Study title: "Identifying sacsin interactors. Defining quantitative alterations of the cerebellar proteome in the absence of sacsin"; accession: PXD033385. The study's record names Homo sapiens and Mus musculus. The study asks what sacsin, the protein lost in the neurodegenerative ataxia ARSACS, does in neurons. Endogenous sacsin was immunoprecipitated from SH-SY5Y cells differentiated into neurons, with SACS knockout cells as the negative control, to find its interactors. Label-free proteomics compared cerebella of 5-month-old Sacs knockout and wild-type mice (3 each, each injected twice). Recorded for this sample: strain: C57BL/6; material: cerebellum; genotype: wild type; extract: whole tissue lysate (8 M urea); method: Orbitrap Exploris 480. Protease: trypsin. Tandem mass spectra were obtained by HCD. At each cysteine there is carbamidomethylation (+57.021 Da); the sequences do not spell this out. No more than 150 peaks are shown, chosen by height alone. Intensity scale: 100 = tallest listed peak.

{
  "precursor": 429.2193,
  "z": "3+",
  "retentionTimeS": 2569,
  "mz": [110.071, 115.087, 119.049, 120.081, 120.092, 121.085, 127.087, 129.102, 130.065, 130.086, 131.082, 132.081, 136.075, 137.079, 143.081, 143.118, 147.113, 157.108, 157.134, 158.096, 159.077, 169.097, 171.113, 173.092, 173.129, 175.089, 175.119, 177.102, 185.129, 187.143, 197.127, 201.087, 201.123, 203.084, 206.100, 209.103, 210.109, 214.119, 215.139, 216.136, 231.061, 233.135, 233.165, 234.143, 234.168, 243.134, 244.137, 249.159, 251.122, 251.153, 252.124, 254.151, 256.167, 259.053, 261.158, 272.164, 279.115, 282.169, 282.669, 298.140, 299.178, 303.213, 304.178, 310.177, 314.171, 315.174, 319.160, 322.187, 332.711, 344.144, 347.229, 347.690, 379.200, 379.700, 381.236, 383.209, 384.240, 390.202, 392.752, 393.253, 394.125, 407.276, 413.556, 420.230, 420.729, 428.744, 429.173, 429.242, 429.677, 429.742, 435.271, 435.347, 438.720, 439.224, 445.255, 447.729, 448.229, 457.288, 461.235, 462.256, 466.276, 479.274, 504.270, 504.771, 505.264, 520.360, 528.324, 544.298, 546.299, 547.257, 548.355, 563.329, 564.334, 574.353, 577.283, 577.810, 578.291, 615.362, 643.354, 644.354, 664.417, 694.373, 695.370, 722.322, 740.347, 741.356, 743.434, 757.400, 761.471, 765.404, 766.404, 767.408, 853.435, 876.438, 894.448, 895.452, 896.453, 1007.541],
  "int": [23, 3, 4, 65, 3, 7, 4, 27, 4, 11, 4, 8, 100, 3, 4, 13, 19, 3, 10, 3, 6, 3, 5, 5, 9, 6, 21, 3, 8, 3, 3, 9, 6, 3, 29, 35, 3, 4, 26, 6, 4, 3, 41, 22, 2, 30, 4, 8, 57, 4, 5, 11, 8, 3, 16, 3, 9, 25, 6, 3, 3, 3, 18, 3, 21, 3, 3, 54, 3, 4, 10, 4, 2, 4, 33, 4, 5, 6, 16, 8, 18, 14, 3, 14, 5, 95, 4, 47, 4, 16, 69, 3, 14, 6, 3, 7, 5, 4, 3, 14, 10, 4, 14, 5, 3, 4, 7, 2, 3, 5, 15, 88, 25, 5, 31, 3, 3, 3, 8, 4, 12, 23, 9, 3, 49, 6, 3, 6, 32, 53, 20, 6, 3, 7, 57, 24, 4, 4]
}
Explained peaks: 120.081 (immonium F), 121.085 (immonium F M+1), 136.075 (immonium Y), 137.079 (immonium Y M+1), 157.108 (y1-H2O), 175.119 (y1), 251.122 (a2), 252.124 (a2 M+1), 279.115 (b2), 282.169 (y4^2), 282.669 (y4^2 M+1), 303.213 (y2), 314.171 (LEA internal), 315.174 (LEA internal M+1), 347.690 (y5^2), 383.209 (y6^2), 390.202 (FLE internal), 438.720 (y7-H2O^2), 439.224 (y7-H2O^2 M+1), 447.729 (y7^2), 448.229 (y7^2 M+1), 466.276 (y3), 504.270 (y8^2), 504.771 (y8^2 M+1), 546.299 (y4-NH3), 547.257 (b9-H2O^2), 563.329 (y4), 564.334 (y4 M+1), 577.810 (y9^2), 694.373 (y5), 695.370 (y5 M+1), 765.404 (y6), 766.404 (y6 M+1), 767.408 (y6 M+2), 876.438 (y7-H2O), 894.448 (y7), 895.452 (y7 M+1), 896.453 (y7 M+2), 1007.541 (y8)
Putative peptide: MFLEAMPYKR
Confidence: 99%
Mods: none | Elemental formula: C59H92N14O14S2 | Error: +0.1 ppm | Matched intensity: 39% | Protein: Rab5 GDP/GTP exchange factor (Rabgef1, Q9JM13) | Position in protein: 162-171 | Species: Mus musculus | Measured neutral mass: 1284.636 Da | Order not fixed by the main ion series: none
Probably co-isolated: HALIIYDDLSK [z=3] - 147.113 (y1), 209.103 (b2), 234.143 (y2), 322.187 (b3), 347.229 (y3), 435.271 (b4), 462.256 (y4), 548.355 (b5), 577.283 (y5), 740.347 (y6), 853.435 (y7)